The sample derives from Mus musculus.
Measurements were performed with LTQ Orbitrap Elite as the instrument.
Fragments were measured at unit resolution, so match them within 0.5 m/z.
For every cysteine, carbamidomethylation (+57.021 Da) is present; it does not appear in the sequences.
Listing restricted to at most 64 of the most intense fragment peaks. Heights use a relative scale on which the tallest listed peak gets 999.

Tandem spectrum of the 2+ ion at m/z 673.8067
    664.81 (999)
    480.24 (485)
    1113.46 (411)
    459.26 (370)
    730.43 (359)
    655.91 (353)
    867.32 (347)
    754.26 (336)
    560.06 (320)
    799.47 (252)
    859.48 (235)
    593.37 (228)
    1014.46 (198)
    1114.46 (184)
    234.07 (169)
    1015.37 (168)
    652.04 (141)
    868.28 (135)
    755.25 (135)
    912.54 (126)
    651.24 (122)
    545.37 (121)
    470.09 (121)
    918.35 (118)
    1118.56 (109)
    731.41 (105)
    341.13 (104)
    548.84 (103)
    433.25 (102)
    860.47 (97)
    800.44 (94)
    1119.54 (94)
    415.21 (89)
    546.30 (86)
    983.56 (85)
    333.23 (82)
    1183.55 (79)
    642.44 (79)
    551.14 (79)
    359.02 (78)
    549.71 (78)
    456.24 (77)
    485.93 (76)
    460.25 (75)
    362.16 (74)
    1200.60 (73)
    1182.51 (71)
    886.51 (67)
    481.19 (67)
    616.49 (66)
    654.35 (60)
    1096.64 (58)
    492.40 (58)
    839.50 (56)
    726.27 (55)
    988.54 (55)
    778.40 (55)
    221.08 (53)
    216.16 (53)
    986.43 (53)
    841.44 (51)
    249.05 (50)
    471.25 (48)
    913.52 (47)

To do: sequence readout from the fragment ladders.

At charge 2+, a precursor m/z of 673.8067 gives a neutral mass of 1345.599 Da.

For the y series, read from the C-terminus and start from water plus a proton (19.018):
y2 234.07: +215.05 = a gap, perhaps K/Q + S, or N + T
y3 333.23: +99.16 = V
y4 480.24: +147.01 = F
y5 593.37: +113.13 = L/I
y6 730.43: +137.06 = H
y7 859.48: +129.05 = E
y8 988.54: +129.06 = E
MH+ - last y ion: 358.07 = residues not identified by this step

Here is the b series, read from the N-terminus and starting from a proton (1.007):
b? 359.02: +358.01 = residues not identified by this step
b? 754.26: +395.24 = residues not identified by this step
b? 867.32: +113.06 = L/I
b? 1014.46: +147.14 = F
b? 1113.46: +99.00 = V
b? 1200.60: +87.14 = S
Subtracting water and the last b ion from MH+: 128.00 = K/Q

From these steps alone: (358.01 Da)EEHLFVS(K/Q). Read L as L or I.

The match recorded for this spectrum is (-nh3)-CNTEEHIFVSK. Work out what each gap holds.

(-nh3)-C(cam)NT weighs 358.095, for the gap of 358.01.
Peptide mass: 1345.597 Da (calculated).

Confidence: near certain
Fragment matches:
234.07 y2
333.23 y3
480.24 y4
593.37 y5
730.43 y6
859.48 y7
988.54 y8
545.37 y9^2
359.02 b3
754.26 b6
867.32 b7
1014.46 b8
1113.46 b9
1200.60 b10
216.16 y2-H2O
841.44 y7-H2O
341.13 b3-H2O
470.09 b4-H2O
1182.51 b10-H2O
1183.55 b10-NH3
726.27 a6
986.43 a8
664.81 precursor-H2O^2
481.19 y4 13C
731.41 y6 13C
755.25 b6 13C
860.47 y7 13C
868.28 b7 13C
1114.46 b9 13C